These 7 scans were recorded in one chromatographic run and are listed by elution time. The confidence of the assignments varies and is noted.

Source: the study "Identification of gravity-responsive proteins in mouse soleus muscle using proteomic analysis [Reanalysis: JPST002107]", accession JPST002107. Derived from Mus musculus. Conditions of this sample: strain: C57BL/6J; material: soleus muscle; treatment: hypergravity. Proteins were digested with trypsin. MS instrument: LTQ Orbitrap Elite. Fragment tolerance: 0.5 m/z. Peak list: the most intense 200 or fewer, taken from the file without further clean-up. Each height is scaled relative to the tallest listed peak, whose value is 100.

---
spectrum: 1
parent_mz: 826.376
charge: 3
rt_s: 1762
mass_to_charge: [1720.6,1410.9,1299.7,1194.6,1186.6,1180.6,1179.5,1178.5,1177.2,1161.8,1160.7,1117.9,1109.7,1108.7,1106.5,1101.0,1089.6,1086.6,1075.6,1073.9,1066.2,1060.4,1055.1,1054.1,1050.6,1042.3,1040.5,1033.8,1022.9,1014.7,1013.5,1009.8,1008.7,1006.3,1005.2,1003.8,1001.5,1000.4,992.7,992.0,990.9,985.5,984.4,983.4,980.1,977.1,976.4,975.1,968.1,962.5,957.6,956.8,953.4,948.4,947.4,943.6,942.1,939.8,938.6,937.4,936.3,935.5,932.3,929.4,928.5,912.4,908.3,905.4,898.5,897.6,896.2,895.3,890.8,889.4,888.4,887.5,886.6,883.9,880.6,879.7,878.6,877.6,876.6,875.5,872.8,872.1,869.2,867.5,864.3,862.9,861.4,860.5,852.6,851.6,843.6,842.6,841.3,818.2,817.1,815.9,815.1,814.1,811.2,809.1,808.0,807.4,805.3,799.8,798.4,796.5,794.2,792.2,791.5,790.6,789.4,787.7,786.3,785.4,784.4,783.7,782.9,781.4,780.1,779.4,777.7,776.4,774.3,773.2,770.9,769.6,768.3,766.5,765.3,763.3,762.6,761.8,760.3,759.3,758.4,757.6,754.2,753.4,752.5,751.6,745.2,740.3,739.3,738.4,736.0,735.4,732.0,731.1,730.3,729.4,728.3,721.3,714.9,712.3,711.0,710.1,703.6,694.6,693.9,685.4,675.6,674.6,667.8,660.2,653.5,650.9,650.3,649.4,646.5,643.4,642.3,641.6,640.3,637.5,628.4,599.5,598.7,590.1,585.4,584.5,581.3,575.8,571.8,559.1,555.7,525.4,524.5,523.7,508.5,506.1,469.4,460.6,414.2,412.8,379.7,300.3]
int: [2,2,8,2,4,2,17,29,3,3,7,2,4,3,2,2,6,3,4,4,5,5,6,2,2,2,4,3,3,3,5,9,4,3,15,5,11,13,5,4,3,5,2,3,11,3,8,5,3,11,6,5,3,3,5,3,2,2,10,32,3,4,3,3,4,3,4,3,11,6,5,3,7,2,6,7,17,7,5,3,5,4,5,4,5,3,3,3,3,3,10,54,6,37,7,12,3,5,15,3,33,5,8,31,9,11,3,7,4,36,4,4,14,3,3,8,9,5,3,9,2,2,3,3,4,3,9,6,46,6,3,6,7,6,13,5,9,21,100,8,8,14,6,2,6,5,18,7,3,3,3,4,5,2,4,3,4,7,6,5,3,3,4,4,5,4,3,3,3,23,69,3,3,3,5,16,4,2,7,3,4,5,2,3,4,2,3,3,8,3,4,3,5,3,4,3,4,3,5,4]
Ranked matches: {"GDAGPAGPKGEPGSP[+15.9949]GENGAP[+15.9949]GQMGPR": "speculative, 30%", "anything else": "fair, 70%"}
Annotation: 650.3 = y13++; 739.3 = b17++; 758.4 = y7+; 759.3 = y7+ M+1; 770.9 = y16++; 796.5 = b18++; 807.4 = y26+++; 851.6 = b20-H2O++; 860.5 = b20++; 886.6 = y9+; 887.5 = y9+ M+1; 937.4 = b11+; 938.6 = b11+ M+1; 1000.4 = y10+; 1001.5 = y10+ M+1; 1005.2 = y21++; 1009.8 = b23++; 1178.5 = b14+; 1179.5 = b14+ M+1

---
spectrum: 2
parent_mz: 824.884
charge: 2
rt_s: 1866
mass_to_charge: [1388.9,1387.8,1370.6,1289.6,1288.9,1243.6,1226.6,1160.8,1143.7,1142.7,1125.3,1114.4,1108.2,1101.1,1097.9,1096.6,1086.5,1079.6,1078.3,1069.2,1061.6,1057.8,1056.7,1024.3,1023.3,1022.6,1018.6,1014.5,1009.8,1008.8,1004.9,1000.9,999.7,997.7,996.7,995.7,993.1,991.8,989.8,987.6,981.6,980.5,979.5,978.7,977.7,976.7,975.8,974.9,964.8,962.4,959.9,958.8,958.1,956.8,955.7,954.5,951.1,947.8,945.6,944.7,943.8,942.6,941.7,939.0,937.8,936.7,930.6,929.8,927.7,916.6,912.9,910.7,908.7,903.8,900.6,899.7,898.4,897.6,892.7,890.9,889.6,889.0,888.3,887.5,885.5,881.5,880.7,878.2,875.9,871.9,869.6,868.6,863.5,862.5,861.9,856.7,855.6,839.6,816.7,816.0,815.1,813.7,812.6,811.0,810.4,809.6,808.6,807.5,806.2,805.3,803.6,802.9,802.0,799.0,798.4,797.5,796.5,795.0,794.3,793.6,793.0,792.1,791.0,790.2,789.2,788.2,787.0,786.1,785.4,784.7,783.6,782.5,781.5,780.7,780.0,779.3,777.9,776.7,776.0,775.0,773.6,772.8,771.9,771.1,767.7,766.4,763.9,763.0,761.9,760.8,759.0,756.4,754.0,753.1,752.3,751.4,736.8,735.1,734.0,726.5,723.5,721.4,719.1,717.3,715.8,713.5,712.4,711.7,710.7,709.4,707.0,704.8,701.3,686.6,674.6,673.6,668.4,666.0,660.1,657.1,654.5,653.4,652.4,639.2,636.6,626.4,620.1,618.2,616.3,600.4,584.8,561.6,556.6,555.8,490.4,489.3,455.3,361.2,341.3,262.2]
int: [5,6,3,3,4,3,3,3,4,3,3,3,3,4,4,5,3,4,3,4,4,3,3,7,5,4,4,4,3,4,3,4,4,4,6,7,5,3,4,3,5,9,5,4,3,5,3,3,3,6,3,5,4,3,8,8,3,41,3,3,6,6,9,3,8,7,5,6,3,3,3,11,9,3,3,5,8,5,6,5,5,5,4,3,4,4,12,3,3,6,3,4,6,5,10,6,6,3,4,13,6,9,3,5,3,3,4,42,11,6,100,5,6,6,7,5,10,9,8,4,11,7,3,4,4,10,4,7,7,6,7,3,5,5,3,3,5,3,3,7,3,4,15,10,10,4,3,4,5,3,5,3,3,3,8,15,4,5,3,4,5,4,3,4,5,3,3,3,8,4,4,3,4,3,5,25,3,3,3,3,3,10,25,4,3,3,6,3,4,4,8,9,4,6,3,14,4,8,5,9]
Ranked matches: {"GSSSSM[+15.9949]TSR[+0.9840]VYQVSR": "good, 90%"}
Annotation: 262.2 = y2+; 361.2 = y3+; 489.3 = y4+; 490.4 = y4+ M+1; 652.4 = y5+; 653.4 = y5+ M+1; 751.4 = y6+; 752.3 = y6+ M+1; 796.5 = y14++; 816.0 = parent-H2O++; 898.4 = b9+; 908.7 = y7+; 980.5 = b10-NH3+; 981.6 = b10-NH3+ M+1; 1096.6 = y9+; 1243.6 = y10+

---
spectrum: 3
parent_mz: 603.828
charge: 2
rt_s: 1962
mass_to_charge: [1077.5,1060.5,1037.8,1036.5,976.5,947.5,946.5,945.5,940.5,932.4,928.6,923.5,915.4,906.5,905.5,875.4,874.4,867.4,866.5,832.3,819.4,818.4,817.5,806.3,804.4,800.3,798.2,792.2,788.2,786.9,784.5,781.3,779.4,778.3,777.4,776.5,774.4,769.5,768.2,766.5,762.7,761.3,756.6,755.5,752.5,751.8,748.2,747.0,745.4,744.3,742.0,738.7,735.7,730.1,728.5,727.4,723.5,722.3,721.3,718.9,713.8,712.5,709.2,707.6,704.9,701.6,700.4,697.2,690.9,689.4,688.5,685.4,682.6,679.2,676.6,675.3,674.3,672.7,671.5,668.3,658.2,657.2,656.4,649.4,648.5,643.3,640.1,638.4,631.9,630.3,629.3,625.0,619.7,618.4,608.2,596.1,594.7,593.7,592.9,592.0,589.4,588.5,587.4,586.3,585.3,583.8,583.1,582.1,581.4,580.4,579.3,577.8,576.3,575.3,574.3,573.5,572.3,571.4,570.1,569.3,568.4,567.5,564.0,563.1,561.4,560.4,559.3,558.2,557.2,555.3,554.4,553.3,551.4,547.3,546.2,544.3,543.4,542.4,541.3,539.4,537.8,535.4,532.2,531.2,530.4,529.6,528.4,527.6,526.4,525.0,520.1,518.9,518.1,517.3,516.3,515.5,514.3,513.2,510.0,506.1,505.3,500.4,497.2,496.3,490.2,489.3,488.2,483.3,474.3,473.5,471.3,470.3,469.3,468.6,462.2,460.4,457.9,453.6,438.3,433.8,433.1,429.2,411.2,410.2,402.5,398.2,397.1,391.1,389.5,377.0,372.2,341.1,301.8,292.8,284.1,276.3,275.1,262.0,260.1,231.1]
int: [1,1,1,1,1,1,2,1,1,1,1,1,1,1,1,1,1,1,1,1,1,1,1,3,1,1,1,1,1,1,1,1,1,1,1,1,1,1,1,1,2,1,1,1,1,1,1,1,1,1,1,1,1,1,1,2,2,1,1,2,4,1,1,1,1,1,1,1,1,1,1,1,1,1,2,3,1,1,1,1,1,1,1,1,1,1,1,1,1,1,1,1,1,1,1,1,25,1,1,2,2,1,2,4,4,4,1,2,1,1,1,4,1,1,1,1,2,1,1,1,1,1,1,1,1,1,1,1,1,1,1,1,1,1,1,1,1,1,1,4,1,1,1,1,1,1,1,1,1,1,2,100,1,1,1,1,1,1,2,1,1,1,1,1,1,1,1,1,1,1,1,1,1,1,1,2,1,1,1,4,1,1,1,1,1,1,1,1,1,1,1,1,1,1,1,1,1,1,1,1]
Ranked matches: unassigned

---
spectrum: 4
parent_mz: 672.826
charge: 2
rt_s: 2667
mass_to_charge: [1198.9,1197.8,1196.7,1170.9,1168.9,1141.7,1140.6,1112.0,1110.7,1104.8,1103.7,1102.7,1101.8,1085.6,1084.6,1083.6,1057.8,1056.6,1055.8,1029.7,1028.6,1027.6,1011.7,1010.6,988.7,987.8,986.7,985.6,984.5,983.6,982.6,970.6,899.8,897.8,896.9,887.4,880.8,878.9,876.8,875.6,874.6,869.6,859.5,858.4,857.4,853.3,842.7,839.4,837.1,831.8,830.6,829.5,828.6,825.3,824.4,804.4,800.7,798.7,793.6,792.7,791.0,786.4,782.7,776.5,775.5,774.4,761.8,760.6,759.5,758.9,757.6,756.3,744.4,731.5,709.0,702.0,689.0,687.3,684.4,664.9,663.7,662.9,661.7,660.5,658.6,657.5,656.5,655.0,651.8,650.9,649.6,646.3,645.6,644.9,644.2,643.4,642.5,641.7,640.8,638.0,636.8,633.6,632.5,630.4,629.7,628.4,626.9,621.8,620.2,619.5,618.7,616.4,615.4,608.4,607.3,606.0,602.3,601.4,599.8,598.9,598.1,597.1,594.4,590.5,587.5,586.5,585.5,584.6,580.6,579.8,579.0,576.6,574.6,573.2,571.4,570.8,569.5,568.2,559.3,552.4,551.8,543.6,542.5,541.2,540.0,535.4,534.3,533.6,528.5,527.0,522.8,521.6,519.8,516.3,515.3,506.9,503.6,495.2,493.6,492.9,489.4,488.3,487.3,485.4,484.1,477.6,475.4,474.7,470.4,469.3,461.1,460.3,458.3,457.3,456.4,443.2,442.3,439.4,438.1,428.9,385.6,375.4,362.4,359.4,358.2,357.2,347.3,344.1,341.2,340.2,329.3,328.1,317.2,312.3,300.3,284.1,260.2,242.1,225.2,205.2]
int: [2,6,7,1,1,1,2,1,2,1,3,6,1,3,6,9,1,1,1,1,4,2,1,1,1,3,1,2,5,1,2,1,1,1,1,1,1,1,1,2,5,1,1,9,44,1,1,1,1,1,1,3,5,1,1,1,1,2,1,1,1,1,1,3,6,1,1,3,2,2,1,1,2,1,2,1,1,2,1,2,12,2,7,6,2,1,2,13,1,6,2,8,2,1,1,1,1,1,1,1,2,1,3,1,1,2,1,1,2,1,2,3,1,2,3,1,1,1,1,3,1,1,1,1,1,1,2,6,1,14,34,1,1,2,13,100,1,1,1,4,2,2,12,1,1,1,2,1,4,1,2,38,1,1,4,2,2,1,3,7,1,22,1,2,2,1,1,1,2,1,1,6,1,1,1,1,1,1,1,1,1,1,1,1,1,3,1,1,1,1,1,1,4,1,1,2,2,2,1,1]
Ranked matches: {"GFP[+15.9949]GLP[+15.9949]GPSGEP[+15.9949]GK": "fair, 75%", "anything else": "speculative, 25%"}
Annotation: 317.2 = y3+; 357.2 = b4-H2O+; 460.3 = a5+; 488.3 = b5+; 489.4 = b5+ M+1; 570.8 = y12++; 663.7 = parent-H2O++; 857.4 = y9+; 858.4 = y9+ M+1; 1028.6 = b11+; 1029.7 = b11+ M+1; 1140.6 = y12+; 1141.7 = y12+ M+1

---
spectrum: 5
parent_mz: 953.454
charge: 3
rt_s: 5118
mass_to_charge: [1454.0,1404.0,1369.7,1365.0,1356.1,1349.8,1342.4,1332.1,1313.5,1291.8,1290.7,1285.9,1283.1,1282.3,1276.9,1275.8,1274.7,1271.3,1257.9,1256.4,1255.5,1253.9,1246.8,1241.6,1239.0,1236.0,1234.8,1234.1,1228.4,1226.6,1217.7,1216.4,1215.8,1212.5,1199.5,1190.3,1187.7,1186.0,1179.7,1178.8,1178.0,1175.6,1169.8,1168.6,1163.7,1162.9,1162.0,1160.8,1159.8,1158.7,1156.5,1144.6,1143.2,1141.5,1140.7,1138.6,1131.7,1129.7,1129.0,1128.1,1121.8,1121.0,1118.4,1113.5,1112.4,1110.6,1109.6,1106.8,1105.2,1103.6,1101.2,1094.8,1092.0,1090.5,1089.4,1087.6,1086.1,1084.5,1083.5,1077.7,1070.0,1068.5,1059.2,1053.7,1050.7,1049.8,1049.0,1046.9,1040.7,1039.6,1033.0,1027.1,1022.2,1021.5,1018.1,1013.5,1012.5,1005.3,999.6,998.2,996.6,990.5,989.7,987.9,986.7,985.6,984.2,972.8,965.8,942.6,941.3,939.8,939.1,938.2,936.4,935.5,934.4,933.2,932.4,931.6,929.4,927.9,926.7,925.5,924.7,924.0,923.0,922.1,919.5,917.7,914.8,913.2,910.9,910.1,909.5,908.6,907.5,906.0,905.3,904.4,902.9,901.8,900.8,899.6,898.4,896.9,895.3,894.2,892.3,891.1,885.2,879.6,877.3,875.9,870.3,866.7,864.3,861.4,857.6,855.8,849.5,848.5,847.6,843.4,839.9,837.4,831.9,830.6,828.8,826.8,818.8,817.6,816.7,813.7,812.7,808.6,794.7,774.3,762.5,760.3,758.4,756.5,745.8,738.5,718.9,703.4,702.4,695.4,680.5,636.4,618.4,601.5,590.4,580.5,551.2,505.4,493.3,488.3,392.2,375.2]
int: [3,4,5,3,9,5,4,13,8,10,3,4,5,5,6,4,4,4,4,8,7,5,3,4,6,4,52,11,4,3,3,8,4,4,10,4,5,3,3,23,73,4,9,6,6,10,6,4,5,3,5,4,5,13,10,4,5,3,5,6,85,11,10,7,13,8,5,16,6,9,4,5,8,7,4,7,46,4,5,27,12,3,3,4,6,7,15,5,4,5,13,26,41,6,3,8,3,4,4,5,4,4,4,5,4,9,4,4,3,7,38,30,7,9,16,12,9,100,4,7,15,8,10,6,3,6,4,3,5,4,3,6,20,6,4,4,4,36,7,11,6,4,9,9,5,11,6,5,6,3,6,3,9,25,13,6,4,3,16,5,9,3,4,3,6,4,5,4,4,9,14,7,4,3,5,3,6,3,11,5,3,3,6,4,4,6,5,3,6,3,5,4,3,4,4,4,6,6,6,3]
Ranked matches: {"SFRILAQMTGTEYMQ[+0.9840]DPDEEALRR": "fair, 75%", "SFRILAQ[+0.9840]MTGTEYMQDPDEEALRR": "speculative, 5%", "anything else": "speculative, 20%"}
Annotation (best match): 762.5 = y12++; 826.8 = y13++; 877.3 = y14++; 906.0 = y15++; 985.6 = y8+; 986.7 = y8+ M+1; 1022.2 = y17++; 1086.1 = y18++; 1121.8 = y19++; 1178.0 = y20++; 1234.8 = y21++

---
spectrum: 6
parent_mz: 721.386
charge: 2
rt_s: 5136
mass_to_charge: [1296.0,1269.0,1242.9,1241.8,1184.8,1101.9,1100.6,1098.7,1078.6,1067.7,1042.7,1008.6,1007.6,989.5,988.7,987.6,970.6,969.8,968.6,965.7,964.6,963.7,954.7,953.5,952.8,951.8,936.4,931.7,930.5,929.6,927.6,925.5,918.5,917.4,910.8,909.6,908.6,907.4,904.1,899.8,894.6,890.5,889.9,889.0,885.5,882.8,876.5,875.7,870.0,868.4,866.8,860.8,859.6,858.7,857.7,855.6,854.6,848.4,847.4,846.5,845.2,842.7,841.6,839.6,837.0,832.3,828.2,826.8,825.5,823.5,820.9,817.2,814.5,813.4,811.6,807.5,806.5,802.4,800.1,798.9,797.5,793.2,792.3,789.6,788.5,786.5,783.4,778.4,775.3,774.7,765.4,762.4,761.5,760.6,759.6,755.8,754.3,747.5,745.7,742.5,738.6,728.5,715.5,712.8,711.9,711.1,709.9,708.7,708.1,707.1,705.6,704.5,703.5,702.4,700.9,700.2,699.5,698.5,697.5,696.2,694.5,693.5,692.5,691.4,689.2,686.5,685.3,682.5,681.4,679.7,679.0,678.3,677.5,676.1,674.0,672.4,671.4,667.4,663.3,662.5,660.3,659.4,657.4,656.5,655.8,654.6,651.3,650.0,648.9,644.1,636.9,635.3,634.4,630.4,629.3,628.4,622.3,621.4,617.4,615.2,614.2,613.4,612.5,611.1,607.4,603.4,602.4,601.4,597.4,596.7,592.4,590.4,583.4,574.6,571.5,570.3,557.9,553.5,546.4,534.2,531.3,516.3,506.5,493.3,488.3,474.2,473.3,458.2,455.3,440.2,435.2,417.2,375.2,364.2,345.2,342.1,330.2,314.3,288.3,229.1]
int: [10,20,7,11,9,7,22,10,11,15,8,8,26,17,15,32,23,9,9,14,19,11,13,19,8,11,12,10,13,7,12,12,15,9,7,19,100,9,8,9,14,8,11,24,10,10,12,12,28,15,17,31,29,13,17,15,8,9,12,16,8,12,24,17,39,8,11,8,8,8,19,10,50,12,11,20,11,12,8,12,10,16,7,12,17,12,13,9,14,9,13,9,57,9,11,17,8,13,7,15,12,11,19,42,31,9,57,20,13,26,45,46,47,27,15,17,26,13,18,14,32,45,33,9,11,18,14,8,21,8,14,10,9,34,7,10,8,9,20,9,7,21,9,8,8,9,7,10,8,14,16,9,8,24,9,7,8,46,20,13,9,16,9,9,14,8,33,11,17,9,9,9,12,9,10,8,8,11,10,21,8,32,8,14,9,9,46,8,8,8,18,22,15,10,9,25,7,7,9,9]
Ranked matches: {"SIYAVFGSEIDLK": "fair, 80%", "anything else": "speculative, 20%"}
Annotation: 364.2 = b3+; 375.2 = y3+; 417.2 = b4-H2O+; 435.2 = b4+; 488.3 = y4+; 506.5 = a5+; 516.3 = b5-H2O+; 534.2 = b5+; 617.4 = y5+; 621.4 = y11++; 681.4 = b6+; 682.5 = b6+ M+1; 712.8 = parent-H2O++; 761.5 = y7+; 762.4 = y7+ M+1; 807.5 = b8-H2O+; 825.5 = b8+; 908.6 = y8+; 909.6 = y8+ M+1; 1007.6 = y9+; 1008.6 = y9+ M+1; 1067.7 = b10+; 1078.6 = y10+; 1241.8 = y11+; 1242.9 = y11+ M+1

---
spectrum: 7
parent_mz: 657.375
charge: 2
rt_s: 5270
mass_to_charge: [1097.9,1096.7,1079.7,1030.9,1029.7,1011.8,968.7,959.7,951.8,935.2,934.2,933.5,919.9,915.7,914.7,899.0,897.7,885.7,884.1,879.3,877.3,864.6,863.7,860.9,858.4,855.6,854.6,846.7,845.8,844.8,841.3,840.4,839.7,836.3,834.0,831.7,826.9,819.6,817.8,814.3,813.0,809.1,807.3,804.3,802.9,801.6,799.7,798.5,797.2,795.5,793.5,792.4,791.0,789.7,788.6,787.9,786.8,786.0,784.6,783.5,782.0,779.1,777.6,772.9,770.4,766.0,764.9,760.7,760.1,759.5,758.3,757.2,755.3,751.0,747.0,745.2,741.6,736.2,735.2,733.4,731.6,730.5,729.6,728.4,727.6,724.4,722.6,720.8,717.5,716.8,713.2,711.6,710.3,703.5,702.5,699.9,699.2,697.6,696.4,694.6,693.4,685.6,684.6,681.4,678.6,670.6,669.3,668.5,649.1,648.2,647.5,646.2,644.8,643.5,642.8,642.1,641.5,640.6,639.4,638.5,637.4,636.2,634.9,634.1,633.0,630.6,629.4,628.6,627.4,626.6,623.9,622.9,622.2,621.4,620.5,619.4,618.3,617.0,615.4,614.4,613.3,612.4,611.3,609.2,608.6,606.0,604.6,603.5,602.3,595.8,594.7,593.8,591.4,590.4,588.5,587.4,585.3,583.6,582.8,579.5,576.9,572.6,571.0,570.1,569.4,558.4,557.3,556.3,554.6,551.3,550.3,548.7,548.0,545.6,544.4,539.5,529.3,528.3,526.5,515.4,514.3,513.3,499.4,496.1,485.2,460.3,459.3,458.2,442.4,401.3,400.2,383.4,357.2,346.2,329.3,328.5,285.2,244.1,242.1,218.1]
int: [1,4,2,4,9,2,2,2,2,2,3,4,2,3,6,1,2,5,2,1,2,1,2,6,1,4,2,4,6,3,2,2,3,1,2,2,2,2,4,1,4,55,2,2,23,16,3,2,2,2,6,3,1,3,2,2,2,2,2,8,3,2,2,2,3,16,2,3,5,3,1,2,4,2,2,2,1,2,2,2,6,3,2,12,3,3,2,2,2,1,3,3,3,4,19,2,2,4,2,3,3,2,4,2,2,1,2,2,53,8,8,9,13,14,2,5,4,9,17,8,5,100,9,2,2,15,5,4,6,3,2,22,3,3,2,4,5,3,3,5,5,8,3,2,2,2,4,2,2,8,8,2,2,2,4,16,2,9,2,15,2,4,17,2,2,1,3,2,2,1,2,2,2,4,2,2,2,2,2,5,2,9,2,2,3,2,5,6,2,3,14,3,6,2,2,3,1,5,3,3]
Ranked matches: {"[+43.0058]-LQDLVDKLQAK": "good, 90%"}
Annotation: 218.1 = y2+; 346.2 = y3+; 400.2 = b3+; 513.3 = b4+; 514.3 = b4+ M+1; 579.5 = y10++; 587.4 = y5+; 588.5 = y5+ M+1; 612.4 = b5+; 702.5 = y6+; 703.5 = y6+ M+1; 783.5 = y7-H2O+; 784.6 = y7-H2O+ M+1; 801.6 = y7+; 855.6 = b7+; 914.7 = y8+; 915.7 = y8+ M+1; 1029.7 = y9+; 1030.9 = y9+ M+1; 1079.7 = b9-NH3+; 1096.7 = b9+; 1097.9 = b9+ M+1